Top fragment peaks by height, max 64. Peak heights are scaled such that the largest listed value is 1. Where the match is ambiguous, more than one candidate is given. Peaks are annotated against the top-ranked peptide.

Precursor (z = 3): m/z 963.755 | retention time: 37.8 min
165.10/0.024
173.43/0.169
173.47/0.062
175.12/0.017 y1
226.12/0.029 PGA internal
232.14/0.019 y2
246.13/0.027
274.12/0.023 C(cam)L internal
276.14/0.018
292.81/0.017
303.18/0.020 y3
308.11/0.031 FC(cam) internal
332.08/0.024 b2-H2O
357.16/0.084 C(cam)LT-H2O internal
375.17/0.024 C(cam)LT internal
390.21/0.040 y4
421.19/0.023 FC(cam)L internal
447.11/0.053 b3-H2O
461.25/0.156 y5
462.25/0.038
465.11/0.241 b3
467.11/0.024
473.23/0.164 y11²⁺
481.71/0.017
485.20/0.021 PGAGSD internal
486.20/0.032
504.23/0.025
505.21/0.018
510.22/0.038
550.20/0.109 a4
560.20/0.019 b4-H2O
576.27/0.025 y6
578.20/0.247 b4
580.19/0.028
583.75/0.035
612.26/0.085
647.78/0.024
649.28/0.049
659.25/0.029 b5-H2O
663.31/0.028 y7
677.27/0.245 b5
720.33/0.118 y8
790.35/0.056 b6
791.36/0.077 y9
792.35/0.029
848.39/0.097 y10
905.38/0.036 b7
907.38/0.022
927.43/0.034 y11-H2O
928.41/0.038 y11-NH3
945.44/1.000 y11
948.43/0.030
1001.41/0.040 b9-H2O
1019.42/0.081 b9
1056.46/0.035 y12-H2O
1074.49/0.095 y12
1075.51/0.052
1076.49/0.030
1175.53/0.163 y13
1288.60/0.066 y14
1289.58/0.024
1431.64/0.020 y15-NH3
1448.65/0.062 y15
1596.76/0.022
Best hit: (ac)-M(ox)C(cam)DLVLDGGFGAFC(cam)LTEPGAGSDASAGR
Posterior probability: 90%
Close rivals: none close
PTMs: acetylation on the N-terminus, oxidation on M1, carbamidomethylation on C2 and carbamidomethylation on C14; Formula: C120H185N33O44S3; Calculated monoisotopic mass: 2888.2415 Da; Matched intensity: 80%; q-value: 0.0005; Species: Fusobacterium nucleatum; Order taken from the database: M1-D3, F10-F13

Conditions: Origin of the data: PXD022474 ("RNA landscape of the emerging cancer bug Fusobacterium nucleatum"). The material is from Fusobacterium nucleatum subsp. nucleatum ATCC 23726. Recorded for this sample: strain: ATCC 23726. Digestion of the proteins employed trypsin. Spectra were acquired by HCD fragmentation; the instrument was Orbitrap Fusion.